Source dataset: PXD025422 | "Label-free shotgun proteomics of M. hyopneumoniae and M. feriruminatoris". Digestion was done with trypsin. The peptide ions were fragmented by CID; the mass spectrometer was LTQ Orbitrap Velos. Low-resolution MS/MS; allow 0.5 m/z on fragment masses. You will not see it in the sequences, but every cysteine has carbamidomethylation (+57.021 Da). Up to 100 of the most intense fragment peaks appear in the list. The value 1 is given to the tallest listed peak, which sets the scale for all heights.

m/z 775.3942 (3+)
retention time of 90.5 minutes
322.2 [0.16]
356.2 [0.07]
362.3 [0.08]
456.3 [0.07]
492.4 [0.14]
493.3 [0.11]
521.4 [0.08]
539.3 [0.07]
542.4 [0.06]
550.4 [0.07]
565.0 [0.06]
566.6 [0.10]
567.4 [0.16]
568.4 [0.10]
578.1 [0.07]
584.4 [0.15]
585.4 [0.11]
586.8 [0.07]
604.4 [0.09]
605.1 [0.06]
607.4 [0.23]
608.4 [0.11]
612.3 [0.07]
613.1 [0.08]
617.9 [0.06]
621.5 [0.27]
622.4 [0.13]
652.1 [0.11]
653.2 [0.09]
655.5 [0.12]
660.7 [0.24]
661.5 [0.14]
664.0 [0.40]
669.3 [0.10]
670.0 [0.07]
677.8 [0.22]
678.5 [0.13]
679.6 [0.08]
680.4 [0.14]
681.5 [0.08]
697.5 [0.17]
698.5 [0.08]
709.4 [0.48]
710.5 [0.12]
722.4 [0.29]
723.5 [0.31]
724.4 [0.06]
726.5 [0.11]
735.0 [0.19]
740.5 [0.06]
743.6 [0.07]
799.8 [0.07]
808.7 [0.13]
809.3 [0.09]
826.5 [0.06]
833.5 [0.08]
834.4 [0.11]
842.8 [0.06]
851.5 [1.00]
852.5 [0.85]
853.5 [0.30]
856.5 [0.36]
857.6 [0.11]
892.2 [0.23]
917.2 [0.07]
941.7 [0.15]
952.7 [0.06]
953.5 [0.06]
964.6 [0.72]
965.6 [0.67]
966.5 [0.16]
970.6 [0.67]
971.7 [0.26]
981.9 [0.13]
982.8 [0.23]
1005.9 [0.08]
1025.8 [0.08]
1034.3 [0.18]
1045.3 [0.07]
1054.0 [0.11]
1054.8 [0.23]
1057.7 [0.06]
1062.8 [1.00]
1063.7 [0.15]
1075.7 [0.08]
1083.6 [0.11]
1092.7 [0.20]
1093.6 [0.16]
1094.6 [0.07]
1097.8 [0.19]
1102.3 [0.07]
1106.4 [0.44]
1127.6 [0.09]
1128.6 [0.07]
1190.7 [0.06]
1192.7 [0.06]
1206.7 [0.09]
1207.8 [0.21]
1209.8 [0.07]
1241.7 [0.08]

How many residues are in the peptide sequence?
The peptide has 22 residues.

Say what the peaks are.
m/z 362.3: y(3)
m/z 709.4: y(6)
m/z 856.5: y(7)
m/z 970.6: y(8)
m/z 1083.6: y(9)
m/z 892.2: y(15)^2
m/z 941.7: y(16)^2
m/z 1034.3: y(19)^2
m/z 1062.8: y(20)^2
m/z 1106.4: y(21)^2
m/z 1127.6: b(12)
m/z 1241.7: b(13)
m/z 621.5: b(13)^2
m/z 677.8: b(14)^2
m/z 735.0: b(15)^2
m/z 808.7: b(16)^2
m/z 981.9: b(19)^2
m/z 604.4: y(5)-18
m/z 710.5: y(6) M+1
m/z 857.6: y(7) M+1
m/z 971.7: y(8) M+1
m/z 1128.6: b(12) M+1

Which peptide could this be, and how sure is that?
LSGGGAVYHDLGNINFSFISQK (prob. 99%)

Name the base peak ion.
The peak at m/z 1062.8 comes from y(20)^2, that is, the last 20 residues (GGGAVYHDLGNINFSFISQK), charge 2+.